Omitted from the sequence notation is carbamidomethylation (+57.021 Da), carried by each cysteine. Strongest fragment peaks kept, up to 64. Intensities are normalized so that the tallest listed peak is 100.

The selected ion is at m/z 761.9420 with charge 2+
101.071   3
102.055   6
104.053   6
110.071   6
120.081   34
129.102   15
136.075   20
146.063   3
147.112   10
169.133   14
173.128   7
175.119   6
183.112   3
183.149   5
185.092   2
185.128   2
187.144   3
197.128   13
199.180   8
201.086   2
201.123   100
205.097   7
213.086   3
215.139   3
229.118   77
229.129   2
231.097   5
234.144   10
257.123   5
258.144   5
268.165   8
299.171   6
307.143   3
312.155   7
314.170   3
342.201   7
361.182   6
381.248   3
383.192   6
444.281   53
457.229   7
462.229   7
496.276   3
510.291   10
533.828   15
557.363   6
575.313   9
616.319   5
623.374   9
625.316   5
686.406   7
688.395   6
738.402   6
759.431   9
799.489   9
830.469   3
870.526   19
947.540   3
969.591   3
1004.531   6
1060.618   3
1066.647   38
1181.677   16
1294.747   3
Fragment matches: a2 (201.123), b2 (229.118), y4 (444.281), y10 (1066.647), y8 (870.526), y11 (1181.677), y1-H2O (129.102), y10++ (533.828), PV-CO internal (169.133), PV internal (197.128), PVALE internal (510.291), y1 (147.112), y2 (234.144), PVALEI internal (623.374), y7 (799.489), PVA internal (268.165), b4 (457.229), b3 (342.201), DPV internal (312.155), y6 (686.406), imm. E (102.055), y5 (557.363), DPVA internal (383.192), DP internal (213.086), y12 (1294.747), y9 (969.591), PVAL internal (381.248), ALE internal (314.170), AL internal (185.128), DP-CO internal (185.092)
Leading candidate: DIIDPVALEIPLSK (prob. 99%)
PTMs: none | Molecular formula: C70H119N15O22 | Theoretical neutral mass: 1521.8654 Da | Intensity explained: 70% | Bonds covered: 11 of 13 | Protein: Telomere-associated protein RIF1 (RIF1, Q5UIP0) | Protein's organism: Homo sapiens | Measured neutral mass: 1521.869 Da

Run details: The sample analysed here came from Homo sapiens. Conditions of this sample: method: strong cation exchange fractionation; extract: strong cation exchange peptide fraction; fraction: SCX fraction 3. Fragmented using HCD.